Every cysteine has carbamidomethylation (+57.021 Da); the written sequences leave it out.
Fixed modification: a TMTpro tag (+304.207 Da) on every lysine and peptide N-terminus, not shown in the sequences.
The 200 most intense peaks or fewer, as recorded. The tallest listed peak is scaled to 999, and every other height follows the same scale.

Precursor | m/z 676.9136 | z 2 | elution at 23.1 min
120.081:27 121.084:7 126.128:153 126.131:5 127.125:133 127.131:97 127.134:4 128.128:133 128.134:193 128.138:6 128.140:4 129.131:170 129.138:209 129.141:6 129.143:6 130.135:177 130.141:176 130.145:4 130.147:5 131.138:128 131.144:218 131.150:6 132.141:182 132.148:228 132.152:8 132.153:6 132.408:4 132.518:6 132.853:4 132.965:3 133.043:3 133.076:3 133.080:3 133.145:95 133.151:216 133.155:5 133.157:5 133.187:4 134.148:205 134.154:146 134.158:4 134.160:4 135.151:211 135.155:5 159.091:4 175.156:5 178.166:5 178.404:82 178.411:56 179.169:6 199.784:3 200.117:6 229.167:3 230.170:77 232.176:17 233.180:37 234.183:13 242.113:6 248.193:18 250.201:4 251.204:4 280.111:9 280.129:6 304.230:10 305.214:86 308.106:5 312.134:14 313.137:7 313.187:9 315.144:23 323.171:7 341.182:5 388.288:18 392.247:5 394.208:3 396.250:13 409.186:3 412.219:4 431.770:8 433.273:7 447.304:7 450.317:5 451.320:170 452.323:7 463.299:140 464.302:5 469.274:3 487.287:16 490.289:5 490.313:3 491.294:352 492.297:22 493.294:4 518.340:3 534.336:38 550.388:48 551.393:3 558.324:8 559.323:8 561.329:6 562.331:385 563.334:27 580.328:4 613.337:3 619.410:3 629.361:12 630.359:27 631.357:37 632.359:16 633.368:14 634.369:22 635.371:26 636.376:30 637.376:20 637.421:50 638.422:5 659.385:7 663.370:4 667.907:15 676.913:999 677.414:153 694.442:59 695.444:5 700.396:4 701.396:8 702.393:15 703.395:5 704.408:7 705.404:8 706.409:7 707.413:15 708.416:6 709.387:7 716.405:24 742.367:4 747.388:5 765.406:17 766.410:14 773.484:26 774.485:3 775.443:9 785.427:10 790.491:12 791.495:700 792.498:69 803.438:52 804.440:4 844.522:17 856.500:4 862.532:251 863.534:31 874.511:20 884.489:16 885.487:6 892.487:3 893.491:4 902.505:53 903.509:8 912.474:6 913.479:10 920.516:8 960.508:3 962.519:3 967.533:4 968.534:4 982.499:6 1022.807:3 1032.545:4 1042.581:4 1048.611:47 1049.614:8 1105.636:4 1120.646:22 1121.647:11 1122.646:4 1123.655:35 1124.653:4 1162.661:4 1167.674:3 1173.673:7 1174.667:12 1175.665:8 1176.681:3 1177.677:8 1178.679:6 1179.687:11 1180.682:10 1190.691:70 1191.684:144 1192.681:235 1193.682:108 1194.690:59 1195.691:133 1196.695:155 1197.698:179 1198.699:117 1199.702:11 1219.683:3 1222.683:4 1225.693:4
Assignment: WAPGSVK - 0.99
Chemical formula: C51[13C]14H103N11[15N]4O15
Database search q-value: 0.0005
Protein match: Large ribosomal subunit protein mL66 (MRPS18A, Q9NVS2)
Location: 154-160
Measured neutral mass: 1351.813 Da
Stretches of unproven order: none
Assignments: 451.320 = y1 | 550.388 = y2 | 637.421 = y3 | 694.442 = y4 | 791.495 = y5 | 396.250 = y5++ | 862.532 = y6 | 431.770 = y6++ | 491.294 = b1 | 562.331 = b2 | 659.385 = b3 | 716.405 = b4 | 803.438 = b5 | 902.505 = b6 | 619.410 = y3-H2O | 773.484 = y5-H2O | 844.522 = y6-H2O | 785.427 = b5-H2O | 884.489 = b6-H2O | 463.299 = a1 | 534.336 = a2 | 775.443 = a5 | 874.511 = a6 | 667.907 = parent-H2O++ | 676.913 = parent++ | 242.113 = internal PGS | 341.182 = internal PGSV | 159.091 = Imm-W | 305.214 = intact tag | 126.128 = reporter ion | 126.131 = reporter ion | 127.125 = reporter ion | 127.131 = reporter ion | 127.134 = reporter ion | 128.128 = reporter ion | 128.134 = reporter ion | 128.138 = reporter ion | 128.140 = reporter ion | 129.131 = reporter ion | 129.138 = reporter ion | 129.141 = reporter ion | 129.143 = reporter ion | 130.135 = reporter ion | 130.141 = reporter ion | 130.145 = reporter ion | 130.147 = reporter ion | 131.138 = reporter ion | 131.144 = reporter ion | 131.150 = reporter ion | 132.141 = reporter ion | 132.148 = reporter ion | 132.152 = reporter ion | 132.153 = reporter ion | 133.145 = reporter ion | 133.151 = reporter ion | 133.155 = reporter ion | 133.157 = reporter ion | 134.148 = reporter ion | 134.154 = reporter ion | 134.158 = reporter ion | 134.160 = reporter ion | 135.151 = reporter ion | 135.155 = reporter ion | 452.323 = y1 isotope | 464.302 = a1 isotope | 492.297 = b1 isotope | 551.393 = y2 isotope | 563.334 = b2 isotope | 638.422 = y3 isotope | 677.414 = parent++ isotope | 695.444 = y4 isotope | 774.485 = y5-H2O isotope | 792.498 = y5 isotope | 804.440 = b5 isotope | 863.534 = y6 isotope | 885.487 = b6-H2O isotope | 903.509 = b6 isotope

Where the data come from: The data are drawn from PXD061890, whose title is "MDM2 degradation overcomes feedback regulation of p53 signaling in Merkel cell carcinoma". The biological material was derived from Homo sapiens. For digestion, trypsin was used. The peptide ions were fragmented by HCD; the mass spectrometer was Orbitrap Fusion Lumos.